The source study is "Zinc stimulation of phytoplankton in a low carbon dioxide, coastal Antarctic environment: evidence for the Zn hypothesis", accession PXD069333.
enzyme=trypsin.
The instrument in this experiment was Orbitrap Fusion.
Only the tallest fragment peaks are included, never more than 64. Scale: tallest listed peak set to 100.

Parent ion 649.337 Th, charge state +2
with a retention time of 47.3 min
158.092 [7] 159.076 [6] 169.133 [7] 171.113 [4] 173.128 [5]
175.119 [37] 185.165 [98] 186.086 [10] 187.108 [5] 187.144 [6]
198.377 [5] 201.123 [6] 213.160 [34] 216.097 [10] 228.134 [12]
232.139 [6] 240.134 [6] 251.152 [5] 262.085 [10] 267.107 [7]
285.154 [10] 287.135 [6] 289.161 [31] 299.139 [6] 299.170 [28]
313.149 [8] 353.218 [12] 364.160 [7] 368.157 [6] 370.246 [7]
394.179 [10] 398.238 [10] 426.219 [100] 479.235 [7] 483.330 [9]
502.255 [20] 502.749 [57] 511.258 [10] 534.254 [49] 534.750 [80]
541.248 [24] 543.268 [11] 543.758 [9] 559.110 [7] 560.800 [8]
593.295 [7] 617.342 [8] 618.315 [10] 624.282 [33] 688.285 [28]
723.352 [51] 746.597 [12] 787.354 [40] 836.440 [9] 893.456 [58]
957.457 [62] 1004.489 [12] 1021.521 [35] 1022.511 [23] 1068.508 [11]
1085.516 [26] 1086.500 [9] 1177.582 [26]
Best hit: LVQGLVM(ox)DHGGR, 0.99
Theoretical neutral mass: 1296.6609 Da | Bond coverage: 10 of 11 | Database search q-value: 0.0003 | Precursor neutral mass: 1296.659 Da
Fragment matches:
y1-17 158.092
GL internal 171.113
y1 175.119
a2 185.165
QG internal 186.086
b2 213.160
VQ internal 228.134
y2 232.139
VQG internal 285.154
y3 289.161
QGL internal 299.170
a4 370.246
y7^2 394.179
b4 398.238
y4 426.219
y9^2 479.235
y10-18^2 534.254
y10-17^2 534.750
y5 541.248
y10^2 543.268
precursor-64^2 617.342
y6-64 624.282
y6 688.285
y7-64 723.352
y7 787.354
y8-64 836.440
y9-64 893.456
y9 957.457
y10-64 1021.521
y10 1085.516